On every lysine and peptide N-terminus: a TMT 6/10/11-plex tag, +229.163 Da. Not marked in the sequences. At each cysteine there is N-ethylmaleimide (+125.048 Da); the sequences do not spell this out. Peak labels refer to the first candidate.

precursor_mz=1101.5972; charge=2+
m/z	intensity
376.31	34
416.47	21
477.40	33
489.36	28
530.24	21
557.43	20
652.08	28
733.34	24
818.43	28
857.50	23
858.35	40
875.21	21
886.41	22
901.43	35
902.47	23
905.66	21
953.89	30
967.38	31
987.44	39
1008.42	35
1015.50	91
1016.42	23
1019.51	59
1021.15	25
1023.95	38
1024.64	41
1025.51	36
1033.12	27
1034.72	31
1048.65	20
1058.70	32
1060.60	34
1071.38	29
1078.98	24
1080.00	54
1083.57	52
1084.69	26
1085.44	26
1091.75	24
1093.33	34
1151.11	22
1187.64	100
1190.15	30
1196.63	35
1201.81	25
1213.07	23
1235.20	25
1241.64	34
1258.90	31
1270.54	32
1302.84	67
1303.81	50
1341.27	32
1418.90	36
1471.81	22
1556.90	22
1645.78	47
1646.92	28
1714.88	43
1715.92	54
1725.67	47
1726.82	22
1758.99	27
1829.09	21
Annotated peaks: 376.31 -> y1; 477.40 -> y2; 557.43 -> b3; 818.43 -> y5; 886.41 -> b5; 905.66 -> y6; 1015.50 -> b6; 1016.42 -> b6 isotope; 1187.64 -> y9; 1645.78 -> y12; 1646.92 -> y12 isotope; 1758.99 -> y13
Proposed sequence: DVITCEPQGSLIDTK (99%)
Modifications: only the fixed ones; Molecular formula: C90[13C]8H162N20[15N]2O32S; Monoisotopic mass: 2201.1655 Da; Mass error: +6.5 ppm; Intensity explained: 22%; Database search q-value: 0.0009; Taxon: Mus musculus; Observed mass: 2201.180 Da; Order taken from the database: D1-V2, T4-C5, P7-G9, L11-D13

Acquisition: The sample derives from Mus musculus. Proteolytic enzyme: trypsin. Which instrument and fragmentation? LTQ Orbitrap Velos and CID. Fragment m/z values are accurate only to about 0.5.